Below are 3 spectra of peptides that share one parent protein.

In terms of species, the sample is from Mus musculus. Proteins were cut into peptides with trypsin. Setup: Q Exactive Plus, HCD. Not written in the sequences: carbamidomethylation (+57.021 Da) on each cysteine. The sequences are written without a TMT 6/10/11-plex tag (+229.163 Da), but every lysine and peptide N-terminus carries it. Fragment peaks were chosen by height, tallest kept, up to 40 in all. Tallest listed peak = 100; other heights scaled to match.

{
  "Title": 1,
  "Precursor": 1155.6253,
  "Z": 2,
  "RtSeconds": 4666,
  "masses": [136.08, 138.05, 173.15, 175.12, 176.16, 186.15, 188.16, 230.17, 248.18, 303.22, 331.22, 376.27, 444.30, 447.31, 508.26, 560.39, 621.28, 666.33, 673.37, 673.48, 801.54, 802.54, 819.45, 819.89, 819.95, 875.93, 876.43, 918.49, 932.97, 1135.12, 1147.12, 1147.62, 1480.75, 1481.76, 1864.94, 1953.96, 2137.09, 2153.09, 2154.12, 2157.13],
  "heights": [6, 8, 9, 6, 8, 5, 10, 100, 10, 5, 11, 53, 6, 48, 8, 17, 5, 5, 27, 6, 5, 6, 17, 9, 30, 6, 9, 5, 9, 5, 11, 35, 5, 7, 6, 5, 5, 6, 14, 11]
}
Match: TLNDMRQEYEQLIAK (confidence 0.99)
Interpreted peaks:
ion	m/z
whole tag	230.17
y1	376.27
y2	447.31
y11^2+ isotope	819.95
b4	673.37
y11^2+	819.45
y3	560.39
b1	331.22
b12^2+ isotope	876.43
b12^2+	875.93
b2	444.30
Y immonium	136.08
y4	673.48
a1	303.22
y5	801.54

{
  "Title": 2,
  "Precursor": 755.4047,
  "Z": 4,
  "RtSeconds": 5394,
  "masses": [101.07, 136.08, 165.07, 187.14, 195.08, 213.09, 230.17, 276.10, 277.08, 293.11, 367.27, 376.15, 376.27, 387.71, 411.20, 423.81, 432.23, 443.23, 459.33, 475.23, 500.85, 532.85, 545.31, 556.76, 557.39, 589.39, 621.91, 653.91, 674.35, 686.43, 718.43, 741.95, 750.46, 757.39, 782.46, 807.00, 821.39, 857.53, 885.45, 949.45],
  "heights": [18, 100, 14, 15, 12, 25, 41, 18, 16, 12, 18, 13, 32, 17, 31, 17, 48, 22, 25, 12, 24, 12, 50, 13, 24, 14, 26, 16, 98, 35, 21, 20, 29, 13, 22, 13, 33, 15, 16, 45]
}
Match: SDLEM[Oxidation]QYETLQEELM[Oxidation]ALKK (confidence 0.99)
Interpreted peaks:
ion	m/z
Y immonium	136.08
b4	674.35
b3	545.31
b2	432.23
b6	949.45
whole tag	230.17
y8-64^2+	686.43
b5	821.39
y1	376.27
y9-64^2+	750.46
y7-64^2+	621.91
y4^2+	459.33
y5-64^2+	500.85
y6-64^2+	557.39
y9^2+	782.46
y8^2+	718.43
internal M[Oxidation]Q	276.10
y2^2+	367.27
Q immonium	101.07
y3^2+	423.81
internal EM[Oxidation]	277.08
b6-64	885.45
y7^2+	653.91
y6^2+	589.39
b5-64	757.39
internal YE	293.11
y5^2+	532.85

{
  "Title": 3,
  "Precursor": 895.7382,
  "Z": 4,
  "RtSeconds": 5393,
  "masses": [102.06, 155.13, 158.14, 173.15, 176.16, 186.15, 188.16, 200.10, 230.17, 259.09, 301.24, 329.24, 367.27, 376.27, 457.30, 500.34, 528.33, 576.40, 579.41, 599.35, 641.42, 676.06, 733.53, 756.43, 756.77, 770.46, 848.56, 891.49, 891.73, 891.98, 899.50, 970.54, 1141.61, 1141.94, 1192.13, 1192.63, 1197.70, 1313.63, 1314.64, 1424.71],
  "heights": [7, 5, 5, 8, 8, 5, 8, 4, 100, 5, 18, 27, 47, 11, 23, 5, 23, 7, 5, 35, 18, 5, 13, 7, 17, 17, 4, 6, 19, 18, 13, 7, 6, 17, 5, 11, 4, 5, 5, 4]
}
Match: VQALEEANNDLENKIQDWYDKK (confidence 0.99)
Interpreted peaks:
ion	m/z
whole tag	230.17
y2^2+	367.27
y5^2+	599.35
b1	329.24
b3	528.33
b2	457.30
p-17^4+ isotope	891.73
a1	301.24
p-17^4+ 2nd isotope	891.98
b4	641.42
b5	770.46
y12^3+ isotope	756.77
y2	733.53
b6	899.50
y1	376.27
b17^2+ isotope	1192.63
E immonium	102.06
y12^3+	756.43
b7	970.54
p-17^4+	891.49
a3	500.34
b17^2+	1192.13
internal EE	259.09
y5	1197.70
internal QA	200.10
y3	848.56

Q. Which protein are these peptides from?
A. Keratin, type I cytoskeletal 9 (KRT9, P35527, Homo sapiens).

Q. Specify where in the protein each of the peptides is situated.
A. VQALEEANNDLENKIQDWYDKK (171-192), SDLEMQYETLQEELMALKK (272-290), TLNDMRQEYEQLIAK (322-336).

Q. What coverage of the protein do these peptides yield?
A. 56 of 623 residues, which is 9%.